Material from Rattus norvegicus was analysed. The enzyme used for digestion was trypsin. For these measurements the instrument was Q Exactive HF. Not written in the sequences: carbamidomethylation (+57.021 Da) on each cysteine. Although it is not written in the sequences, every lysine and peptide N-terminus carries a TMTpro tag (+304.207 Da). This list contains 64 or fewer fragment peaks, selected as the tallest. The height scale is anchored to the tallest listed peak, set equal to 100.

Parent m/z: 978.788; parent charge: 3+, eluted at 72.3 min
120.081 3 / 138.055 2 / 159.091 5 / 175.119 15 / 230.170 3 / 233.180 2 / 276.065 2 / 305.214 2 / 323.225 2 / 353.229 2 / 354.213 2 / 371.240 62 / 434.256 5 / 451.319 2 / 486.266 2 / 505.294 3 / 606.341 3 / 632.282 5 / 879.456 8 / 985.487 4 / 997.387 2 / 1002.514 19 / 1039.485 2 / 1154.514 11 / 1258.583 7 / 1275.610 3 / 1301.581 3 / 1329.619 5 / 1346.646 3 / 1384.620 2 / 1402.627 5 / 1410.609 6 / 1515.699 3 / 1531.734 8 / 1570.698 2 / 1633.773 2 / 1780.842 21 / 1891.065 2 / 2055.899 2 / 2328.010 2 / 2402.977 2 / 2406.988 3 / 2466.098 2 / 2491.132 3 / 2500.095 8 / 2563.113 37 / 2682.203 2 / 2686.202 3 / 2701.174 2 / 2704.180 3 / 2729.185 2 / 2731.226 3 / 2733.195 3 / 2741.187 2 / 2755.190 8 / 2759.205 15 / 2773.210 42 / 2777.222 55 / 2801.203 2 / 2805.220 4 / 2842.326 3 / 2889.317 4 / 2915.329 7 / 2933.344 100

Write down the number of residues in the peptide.
Number of residues: 22.

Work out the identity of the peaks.
immonium F at 120.081; immonium W at 159.091; y1 at 175.119; cleaved tag at 305.214; y3-H2O at 353.229; y3-NH3 at 354.213; y3 at 371.240; b1 at 434.256; y4 at 486.266; b2 at 505.294; b3 at 606.341; b5 at 879.456; y8-NH3 at 985.487; y8 at 1002.514; b6 at 1039.485; b7 at 1154.514; y11-NH3 at 1258.583; y11 at 1275.610; b8 at 1301.581; y12-NH3 at 1329.619; y12 at 1346.646; b9-H2O at 1384.620; b9 at 1402.627; y13-NH3 at 1515.699; b10-H2O at 1570.698; y14 at 1633.773; y15 at 1780.842; y17 at 2055.899

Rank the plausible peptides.
EATCICDFTWAGTDCSIRDPVR
Estimated probability: 99%